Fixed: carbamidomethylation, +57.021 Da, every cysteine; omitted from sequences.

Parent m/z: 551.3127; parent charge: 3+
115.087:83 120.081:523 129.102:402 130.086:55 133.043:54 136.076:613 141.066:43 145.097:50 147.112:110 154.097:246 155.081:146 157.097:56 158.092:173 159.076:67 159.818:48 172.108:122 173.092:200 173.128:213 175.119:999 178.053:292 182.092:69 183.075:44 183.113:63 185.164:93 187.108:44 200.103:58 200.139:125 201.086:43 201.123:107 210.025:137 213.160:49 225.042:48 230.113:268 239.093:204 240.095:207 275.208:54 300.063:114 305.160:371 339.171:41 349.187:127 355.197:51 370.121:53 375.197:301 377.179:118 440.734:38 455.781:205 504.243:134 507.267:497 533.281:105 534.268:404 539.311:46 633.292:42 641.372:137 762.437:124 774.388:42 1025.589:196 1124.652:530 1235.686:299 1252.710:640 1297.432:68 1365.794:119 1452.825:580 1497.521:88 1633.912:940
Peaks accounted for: y_1 at 175.12, y_5 at 641.37, y_7++ at 455.78, y_8 at 1025.59, y_9 at 1124.65, y_10 at 1252.71, y_11 at 1365.79, y_12 at 1452.83, y_13++ at 762.44, b_2 at 200.10, y_1-NH3 at 158.09, y_10-NH3 at 1235.69, b_2-H2O at 182.09, b_2-NH3 at 183.08, b_8-H2O++ at 440.73, a_2 at 172.11
Best candidate: QASLQVDRLPQQIR (0.99)
Modifications: none | Theoretical neutral mass: 1650.9166 Da | Mass error: -0.2 ppm | Cleavages seen: 9 of 13 | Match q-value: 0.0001 | Measured neutral mass: 1650.916 Da | Order not fixed by the main ion series: R8-L9, P10-I13

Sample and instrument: Sample organism: Homo sapiens. Sample details: material: cerebrospinal fluid. For digestion, trypsin was used. Measured on Q Exactive. The software merged each recognised isotope cluster into one peak at charge 1.